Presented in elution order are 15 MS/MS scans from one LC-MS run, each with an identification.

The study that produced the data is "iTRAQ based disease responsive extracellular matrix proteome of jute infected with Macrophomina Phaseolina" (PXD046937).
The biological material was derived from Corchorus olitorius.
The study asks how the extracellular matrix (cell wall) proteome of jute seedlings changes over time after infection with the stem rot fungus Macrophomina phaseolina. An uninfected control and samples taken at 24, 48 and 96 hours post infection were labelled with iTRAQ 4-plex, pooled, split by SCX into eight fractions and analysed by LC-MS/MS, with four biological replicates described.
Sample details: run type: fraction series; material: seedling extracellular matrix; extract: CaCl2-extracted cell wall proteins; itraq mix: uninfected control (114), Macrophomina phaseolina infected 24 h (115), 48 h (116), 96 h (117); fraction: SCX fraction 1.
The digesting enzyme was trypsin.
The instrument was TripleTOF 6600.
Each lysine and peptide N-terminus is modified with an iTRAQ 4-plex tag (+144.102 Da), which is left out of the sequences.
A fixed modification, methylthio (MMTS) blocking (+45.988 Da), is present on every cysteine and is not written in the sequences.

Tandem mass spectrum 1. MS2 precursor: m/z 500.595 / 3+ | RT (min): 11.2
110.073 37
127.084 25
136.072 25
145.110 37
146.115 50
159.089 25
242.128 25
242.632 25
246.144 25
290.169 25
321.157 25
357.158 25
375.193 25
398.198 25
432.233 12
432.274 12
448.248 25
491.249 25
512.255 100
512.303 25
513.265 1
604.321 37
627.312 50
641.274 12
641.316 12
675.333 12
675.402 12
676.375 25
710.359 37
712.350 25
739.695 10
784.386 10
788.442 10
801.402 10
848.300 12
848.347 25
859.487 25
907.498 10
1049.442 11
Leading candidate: ETHEAIAIAMNR - 0.95
Calculated monoisotopic mass: 1498.7684 Da
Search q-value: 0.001
Protein match: glutamate synthase (ferredoxin) (COLO4_36597, A0A1R3G7I2)
Fragment matches:
b3: 512.255
Imm-H: 110.073
intact tag: 145.110
y5: 604.321
b4++: 321.157
b2: 375.193
y4: 491.249
b5: 712.350
y8: 859.487
y7: 788.442

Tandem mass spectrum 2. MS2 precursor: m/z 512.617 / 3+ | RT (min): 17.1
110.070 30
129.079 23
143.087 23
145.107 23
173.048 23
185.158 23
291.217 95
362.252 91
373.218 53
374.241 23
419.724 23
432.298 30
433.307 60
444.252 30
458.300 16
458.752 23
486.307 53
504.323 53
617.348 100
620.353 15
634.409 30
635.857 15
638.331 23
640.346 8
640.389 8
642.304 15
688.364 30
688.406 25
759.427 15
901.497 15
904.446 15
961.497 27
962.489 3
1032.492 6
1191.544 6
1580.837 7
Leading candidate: LDLMATDGAAAAK - 0.99
Calculated monoisotopic mass: 1534.8269 Da
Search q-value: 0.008
Protein match: Proteinase inhibitor I25, cystatin (COLO4_31900, A0A1R3H2Z8)
Fragment matches:
b4: 617.348
y1: 291.217
y2: 362.252
y4: 504.323
b2: 373.218
b3: 486.307
y9-H2O: 901.497
b7: 904.446

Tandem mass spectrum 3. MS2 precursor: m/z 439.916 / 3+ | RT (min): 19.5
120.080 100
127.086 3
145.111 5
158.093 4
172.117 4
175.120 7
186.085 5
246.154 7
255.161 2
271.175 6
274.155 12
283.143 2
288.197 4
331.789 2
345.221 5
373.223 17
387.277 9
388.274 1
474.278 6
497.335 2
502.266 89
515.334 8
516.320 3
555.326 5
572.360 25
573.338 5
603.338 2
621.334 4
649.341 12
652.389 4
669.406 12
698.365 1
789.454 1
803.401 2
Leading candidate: EVEFPGQVLR - 0.99
Calculated monoisotopic mass: 1316.7210 Da
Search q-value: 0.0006
Protein match: 23 kDa subunit of oxygen evolving system of photosystem II (COLO4_29888, A0A1R3HCQ1)
Fragment matches:
Imm-F: 120.080
b3: 502.266
y5: 572.360
b2: 373.223
b1: 274.155
b4: 649.341
y6: 669.406
y3: 387.277
y4: 515.334
y1: 175.120
a1: 246.154
a3: 474.278
y2-NH3: 271.175
intact tag: 145.111
y5-NH3: 555.326
a2: 345.221
y1-NH3: 158.093
y6-NH3: 652.389
int. PGQ: 283.143
b6: 803.401

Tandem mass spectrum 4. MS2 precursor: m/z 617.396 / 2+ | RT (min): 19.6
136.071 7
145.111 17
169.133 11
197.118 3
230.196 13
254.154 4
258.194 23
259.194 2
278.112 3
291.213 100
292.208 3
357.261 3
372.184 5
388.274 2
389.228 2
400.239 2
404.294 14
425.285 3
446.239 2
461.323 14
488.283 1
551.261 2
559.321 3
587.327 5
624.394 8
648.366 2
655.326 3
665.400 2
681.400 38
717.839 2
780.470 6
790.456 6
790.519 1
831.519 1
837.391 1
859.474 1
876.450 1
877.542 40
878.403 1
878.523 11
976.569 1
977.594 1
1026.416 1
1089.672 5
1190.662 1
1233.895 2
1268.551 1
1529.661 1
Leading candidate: LVPVGYGIK - 0.99
Calculated monoisotopic mass: 1232.7736 Da
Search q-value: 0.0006
Protein match: Peptidase C48, SUMO/Sentrin/Ubl1 (COLO4_28091, A0A1R3HN39)
Fragment matches:
y1: 291.213
y7: 877.542
y5: 681.400
b1: 258.194
y2: 404.294
y3: 461.323
a1: 230.196
y4: 624.394
y6: 780.470
b2: 357.261
int. GYG: 278.112

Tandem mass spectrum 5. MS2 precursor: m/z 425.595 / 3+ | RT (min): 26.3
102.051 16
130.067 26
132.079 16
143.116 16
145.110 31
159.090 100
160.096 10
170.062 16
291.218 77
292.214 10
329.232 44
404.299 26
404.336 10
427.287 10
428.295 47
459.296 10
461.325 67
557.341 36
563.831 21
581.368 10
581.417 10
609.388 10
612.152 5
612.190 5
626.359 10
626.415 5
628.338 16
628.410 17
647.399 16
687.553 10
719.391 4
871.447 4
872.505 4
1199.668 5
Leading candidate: LAVEAWGLK - 0.95
Calculated monoisotopic mass: 1273.7638 Da
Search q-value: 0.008
Protein match: alanine--glyoxylate transaminase (COLO4_07229, A0A1R3KKE6)
Fragment matches:
Imm-W: 159.090
y1: 291.218
y3: 461.325
b3: 428.295
b2: 329.232
b4: 557.341
intact tag: 145.110
y2: 404.299
y4: 647.399

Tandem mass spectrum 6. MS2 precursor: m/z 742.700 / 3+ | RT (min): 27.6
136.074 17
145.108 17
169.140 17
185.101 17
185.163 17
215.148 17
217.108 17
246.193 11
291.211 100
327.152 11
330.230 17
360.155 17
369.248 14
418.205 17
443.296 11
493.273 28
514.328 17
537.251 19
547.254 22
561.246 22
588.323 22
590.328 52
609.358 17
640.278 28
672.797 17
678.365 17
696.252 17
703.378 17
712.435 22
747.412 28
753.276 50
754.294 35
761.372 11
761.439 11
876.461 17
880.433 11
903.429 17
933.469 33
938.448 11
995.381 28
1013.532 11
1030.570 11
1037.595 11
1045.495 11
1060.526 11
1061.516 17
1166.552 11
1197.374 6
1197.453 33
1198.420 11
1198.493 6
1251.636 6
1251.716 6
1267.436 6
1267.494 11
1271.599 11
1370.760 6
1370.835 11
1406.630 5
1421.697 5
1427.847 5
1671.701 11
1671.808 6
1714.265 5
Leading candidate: GTDECGIESDVVAGLPSDK - 0.90
Calculated monoisotopic mass: 2225.0435 Da
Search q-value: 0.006
Protein match: Peptidase C1A papain C-terminal domain-containing protein (COLO4_23087, A0A1R3IID4)
Fragment matches:
y1: 291.211
y4: 590.328
b6: 753.276
b10: 1197.453
y3: 493.273
b8: 995.381
b4: 547.254
intact tag: 145.108
b3: 418.205
b5: 696.252

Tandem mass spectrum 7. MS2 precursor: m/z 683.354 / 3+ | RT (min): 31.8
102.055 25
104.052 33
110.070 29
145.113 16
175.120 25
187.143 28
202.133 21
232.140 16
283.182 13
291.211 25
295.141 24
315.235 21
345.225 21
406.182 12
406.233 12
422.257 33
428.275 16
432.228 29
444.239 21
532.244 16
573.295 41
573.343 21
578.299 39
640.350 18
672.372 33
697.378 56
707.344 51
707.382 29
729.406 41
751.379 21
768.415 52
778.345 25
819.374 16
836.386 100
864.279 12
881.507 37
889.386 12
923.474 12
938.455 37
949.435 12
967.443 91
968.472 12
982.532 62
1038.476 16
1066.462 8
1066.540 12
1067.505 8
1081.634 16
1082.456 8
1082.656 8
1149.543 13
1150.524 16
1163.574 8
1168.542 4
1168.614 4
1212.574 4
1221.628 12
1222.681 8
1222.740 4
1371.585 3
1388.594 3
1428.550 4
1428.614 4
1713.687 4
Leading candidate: GFTQEEMVTLAGGHTIGR - 0.99
Calculated monoisotopic mass: 2047.0279 Da
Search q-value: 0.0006
Protein match: peroxidase (COLO4_14382, A0A1R3JSH7)
Fragment matches:
b6: 836.386
b7: 967.443
y10: 982.532
y7: 697.378
y8: 768.415
b5: 707.344
b4: 578.299
y9: 881.507
Imm-M: 104.052
a3: 422.257
Imm-H: 110.070
b3-H2O: 432.228
Imm-E: 102.055
y1: 175.120
y3: 345.225
y8-NH3: 751.379
b1: 202.133
y6: 640.350
y2: 232.140
b6-NH3: 819.374
b9-NH3: 1150.524
b9-H2O: 1149.543
b7-H2O: 949.435

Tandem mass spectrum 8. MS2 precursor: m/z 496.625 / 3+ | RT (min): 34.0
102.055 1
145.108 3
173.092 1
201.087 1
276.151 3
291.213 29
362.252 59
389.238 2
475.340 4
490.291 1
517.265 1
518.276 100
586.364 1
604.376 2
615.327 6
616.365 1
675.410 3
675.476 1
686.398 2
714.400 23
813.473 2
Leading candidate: MIEPVVAELAK - 0.99
Calculated monoisotopic mass: 1486.8673 Da
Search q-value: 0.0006
Protein match: Thioredoxin (COLO4_33803, A0A1R3GR96)
Fragment matches:
b3: 518.276
y2: 362.252
y1: 291.213
b5: 714.400
b4: 615.327
y3: 475.340
intact tag: 145.108
b1: 276.151
y5: 675.410
b6: 813.473
y4: 604.376
b2: 389.238
a5: 686.398
int. AE: 201.087
Imm-E: 102.055
int. AE-CO: 173.092
a3: 490.291
y4-H2O: 586.364

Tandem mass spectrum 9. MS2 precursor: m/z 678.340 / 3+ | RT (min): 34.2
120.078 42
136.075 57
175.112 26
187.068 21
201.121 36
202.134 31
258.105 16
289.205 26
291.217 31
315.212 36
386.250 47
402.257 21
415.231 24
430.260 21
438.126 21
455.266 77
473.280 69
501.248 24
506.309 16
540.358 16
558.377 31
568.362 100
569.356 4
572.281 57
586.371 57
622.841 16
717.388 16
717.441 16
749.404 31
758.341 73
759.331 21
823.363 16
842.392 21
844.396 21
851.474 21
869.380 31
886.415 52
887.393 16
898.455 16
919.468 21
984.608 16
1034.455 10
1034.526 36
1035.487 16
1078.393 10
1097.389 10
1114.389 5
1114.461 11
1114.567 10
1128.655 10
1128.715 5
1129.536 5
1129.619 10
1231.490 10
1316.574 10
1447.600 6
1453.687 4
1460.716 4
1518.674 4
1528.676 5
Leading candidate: GIASLMSDDIQGEAYYR - 0.90
Calculated monoisotopic mass: 2031.9693 Da
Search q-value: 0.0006
Protein match: Dirigent protein (COLO4_21757, A0A1R3IR96)
Fragment matches:
b5-H2O: 568.362
b4-H2O: 455.266
y6: 758.341
b4: 473.280
Imm-Y: 136.075
y4: 572.281
b5: 586.371
y7: 886.415
b3: 386.250
int. SL: 201.121
b2: 315.212
y7-NH3: 869.380
b1: 202.134
y3: 501.248
b8: 919.468
y11: 1316.574
y12: 1447.600

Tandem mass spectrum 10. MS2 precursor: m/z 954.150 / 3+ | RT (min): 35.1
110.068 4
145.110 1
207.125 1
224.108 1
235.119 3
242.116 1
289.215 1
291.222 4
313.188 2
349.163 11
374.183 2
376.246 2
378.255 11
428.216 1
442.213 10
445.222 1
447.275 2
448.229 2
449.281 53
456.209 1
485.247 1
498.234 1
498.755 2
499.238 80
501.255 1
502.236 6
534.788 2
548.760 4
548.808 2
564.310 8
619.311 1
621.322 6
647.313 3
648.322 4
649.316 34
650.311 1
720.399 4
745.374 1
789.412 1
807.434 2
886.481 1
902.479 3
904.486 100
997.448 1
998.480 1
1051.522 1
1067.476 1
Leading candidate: NNAGFPHNVIFDEDEIPSGVDASK - 0.90
Calculated monoisotopic mass: 2859.3919 Da
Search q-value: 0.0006
Protein match: Plastocyanin (COLO4_26078, A0A1R3HZ20)
Fragment matches:
y8: 904.486
y3: 449.281
int. PHN: 349.163
y4: 564.310
y6: 720.399
b5: 648.322
int. PH: 235.119
y7: 807.434
int. PHNV: 448.229
b6: 745.374
b4: 501.255
intact tag: 145.110
y8-H2O: 886.481
int. PSGVD: 456.209
int. PH-CO: 207.125

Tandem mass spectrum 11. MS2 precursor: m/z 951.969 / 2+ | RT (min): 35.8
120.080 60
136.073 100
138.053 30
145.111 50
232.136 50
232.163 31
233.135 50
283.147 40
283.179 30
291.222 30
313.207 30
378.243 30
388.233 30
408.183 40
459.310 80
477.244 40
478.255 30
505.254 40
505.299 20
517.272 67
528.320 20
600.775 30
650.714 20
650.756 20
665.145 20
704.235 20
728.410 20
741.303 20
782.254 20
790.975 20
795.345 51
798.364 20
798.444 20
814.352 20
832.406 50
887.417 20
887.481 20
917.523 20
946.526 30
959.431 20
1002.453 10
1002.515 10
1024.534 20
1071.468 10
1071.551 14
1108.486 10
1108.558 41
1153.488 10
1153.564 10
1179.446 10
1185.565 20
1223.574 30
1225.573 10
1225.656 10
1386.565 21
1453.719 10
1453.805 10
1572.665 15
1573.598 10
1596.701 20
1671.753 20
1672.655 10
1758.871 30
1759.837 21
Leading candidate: SVGEYDYLPYFYSR - 0.90
Calculated monoisotopic mass: 1901.8958 Da
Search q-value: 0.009
Protein match: monodehydroascorbate reductase (NADH) (COLO4_29787, A0A1R3HD85)
Fragment matches:
b4: 517.272
Imm-F: 120.080
y6: 832.406
intact tag: 145.111
y8: 1108.558
y3-NH3: 408.183
b3: 388.233
y9: 1223.574
y13: 1671.753

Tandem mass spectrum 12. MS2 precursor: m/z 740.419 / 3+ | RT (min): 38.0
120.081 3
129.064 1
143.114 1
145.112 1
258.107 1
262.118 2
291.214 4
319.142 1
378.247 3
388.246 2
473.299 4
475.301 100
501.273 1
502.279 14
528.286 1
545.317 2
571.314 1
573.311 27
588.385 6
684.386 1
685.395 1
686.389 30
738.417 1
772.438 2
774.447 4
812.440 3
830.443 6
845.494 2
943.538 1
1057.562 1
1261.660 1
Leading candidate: TAANAISGINFGLAGELPSK - 0.99
Calculated monoisotopic mass: 2218.2201 Da
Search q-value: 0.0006
Protein match: Non-specific lipid-transfer protein (COLO4_16372, A0A1R3JHU9)
Fragment matches:
y3: 475.301
b6: 686.389
b5: 573.311
b4: 502.279
b8: 830.443
y4: 588.385
y1: 291.214
y6: 774.447
b8-H2O: 812.440
y2: 378.247
Imm-F: 120.081
y7: 845.494
int. NF: 262.118
a5: 545.317
b10: 1057.562
b9: 943.538
b12: 1261.660
int. AGE: 258.107
int. NFG: 319.142

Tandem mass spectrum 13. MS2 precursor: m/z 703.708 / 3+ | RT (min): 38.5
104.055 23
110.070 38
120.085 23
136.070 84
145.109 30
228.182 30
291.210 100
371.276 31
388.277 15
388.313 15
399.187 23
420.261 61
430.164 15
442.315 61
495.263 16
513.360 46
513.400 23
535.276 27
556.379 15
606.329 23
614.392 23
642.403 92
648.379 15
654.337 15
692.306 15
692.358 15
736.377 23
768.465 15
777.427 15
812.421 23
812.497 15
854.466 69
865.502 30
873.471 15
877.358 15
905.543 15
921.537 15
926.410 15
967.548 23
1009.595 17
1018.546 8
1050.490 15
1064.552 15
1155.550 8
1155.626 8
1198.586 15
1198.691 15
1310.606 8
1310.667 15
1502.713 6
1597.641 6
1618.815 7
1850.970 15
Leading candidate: ILAAEPDLYMAEIDEK - 0.99
Calculated monoisotopic mass: 2108.0955 Da
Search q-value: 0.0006
Protein match: alpha-amylase (COLO4_26507, A0A1R3HWY1)
Fragment matches:
y1: 291.210
b5: 642.403
b7: 854.466
y2: 420.261
b3: 442.315
b4: 513.360
b2: 371.276
intact tag: 145.109
y3: 535.276
Imm-M: 104.055
b8: 967.548
y4: 648.379
y5: 777.427

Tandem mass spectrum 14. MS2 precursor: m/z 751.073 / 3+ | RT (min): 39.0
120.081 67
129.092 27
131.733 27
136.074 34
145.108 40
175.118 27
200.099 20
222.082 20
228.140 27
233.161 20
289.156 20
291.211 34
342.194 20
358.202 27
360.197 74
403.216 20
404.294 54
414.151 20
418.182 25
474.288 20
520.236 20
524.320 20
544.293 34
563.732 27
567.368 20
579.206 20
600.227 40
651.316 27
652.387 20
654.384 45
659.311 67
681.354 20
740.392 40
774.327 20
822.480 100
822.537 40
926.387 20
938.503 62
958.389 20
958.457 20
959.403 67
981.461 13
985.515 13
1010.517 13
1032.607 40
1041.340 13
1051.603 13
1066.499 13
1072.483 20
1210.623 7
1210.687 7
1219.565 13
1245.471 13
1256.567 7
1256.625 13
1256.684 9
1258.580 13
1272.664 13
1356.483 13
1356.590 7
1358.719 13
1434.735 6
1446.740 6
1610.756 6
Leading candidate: GSAPSDNADLFPLPASYLK - 0.99
Calculated monoisotopic mass: 2250.1776 Da
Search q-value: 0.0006
Protein match: Peptidase S8/S53 domain-containing protein (COLO4_25546, A0A1R3I1N1)
Fragment matches:
y6: 822.480
b3: 360.197
b9: 959.403
Imm-F: 120.081
b6: 659.311
y2: 404.294
y4: 654.384
intact tag: 145.108
y8: 1032.607
Imm-Y: 136.074
y1: 291.211
b5: 544.293
y3: 567.368
b2: 289.156
b3-H2O: 342.194
b10: 1072.483
b11: 1219.565

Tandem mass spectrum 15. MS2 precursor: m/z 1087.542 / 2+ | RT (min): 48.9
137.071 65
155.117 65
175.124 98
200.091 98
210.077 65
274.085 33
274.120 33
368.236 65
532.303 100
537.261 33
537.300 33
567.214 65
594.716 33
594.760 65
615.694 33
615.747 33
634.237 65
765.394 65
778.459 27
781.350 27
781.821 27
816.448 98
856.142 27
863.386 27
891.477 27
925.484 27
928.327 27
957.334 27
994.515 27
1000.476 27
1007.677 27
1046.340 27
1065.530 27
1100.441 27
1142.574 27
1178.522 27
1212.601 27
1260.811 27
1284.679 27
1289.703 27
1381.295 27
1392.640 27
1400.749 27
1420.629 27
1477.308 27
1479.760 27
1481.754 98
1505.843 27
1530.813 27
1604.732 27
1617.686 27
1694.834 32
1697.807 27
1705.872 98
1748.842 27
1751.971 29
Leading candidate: TYATNPVAFANDFAAAMVR - 0.90
Calculated monoisotopic mass: 2173.0748 Da
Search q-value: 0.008
Protein match: Peroxidase (COLO4_33603, A0A1R3GSD2)
Fragment matches:
y1: 175.124
y16: 1694.834
b7: 891.477
y10: 1065.530
y11: 1212.601
y14: 1479.760
y17-NH3: 1748.842